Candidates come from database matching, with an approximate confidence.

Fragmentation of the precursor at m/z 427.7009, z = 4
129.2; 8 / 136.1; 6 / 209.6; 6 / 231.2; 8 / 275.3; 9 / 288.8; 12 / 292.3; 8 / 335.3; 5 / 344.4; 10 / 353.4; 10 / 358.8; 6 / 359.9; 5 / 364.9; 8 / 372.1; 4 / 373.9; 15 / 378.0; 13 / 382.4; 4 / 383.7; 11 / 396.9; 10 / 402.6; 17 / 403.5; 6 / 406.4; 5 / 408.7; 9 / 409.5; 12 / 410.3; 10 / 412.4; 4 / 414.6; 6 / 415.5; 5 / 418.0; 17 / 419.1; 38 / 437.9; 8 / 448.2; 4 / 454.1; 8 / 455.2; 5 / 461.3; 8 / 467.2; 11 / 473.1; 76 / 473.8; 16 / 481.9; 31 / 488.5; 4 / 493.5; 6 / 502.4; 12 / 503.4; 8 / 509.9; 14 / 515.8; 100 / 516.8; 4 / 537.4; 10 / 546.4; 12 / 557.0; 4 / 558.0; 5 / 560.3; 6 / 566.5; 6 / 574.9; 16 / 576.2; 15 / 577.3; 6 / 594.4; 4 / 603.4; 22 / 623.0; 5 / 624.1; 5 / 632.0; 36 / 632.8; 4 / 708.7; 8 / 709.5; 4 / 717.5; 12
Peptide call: YKGPGGGEQEEDGEKK (almost certain)
Mods: none
Formula: C71H110N20O29
Calculated monoisotopic mass: 1706.7748 Da
Precursor mass error: -0.2 ppm
Explained intensity: 59%
Bond coverage: 13 of 15
Precursor neutral mass: 1706.774 Da
Order not shown by the fragments: G13-E14
Matched peaks: y2 = 275.3, y4 = 461.3, y5 = 576.2, y5²⁺ = 288.8, y6²⁺ = 353.4, y7²⁺ = 418.0, y8²⁺ = 481.9, y9²⁺ = 546.4, y10²⁺ = 574.9, y10³⁺ = 383.7, y11²⁺ = 603.4, y11³⁺ = 402.6, y12²⁺ = 632.0, y13³⁺ = 454.1, y14³⁺ = 473.1, y15³⁺ = 515.8, b2 = 292.3, b6 = 560.3, b8²⁺ = 373.9, b9²⁺ = 437.9, b10²⁺ = 502.4, b14²⁺ = 717.5, y5 isotope = 577.3

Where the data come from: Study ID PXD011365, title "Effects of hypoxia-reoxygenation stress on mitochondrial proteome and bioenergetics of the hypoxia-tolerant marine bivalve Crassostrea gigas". This sample is of Magallana gigas origin. Recorded for this sample: material: gill mitochondria; extract: phosphoprotein-enriched mitochondrial proteins. Cleavage enzyme: trypsin. Expect fragment mass errors of up to 0.5 m/z.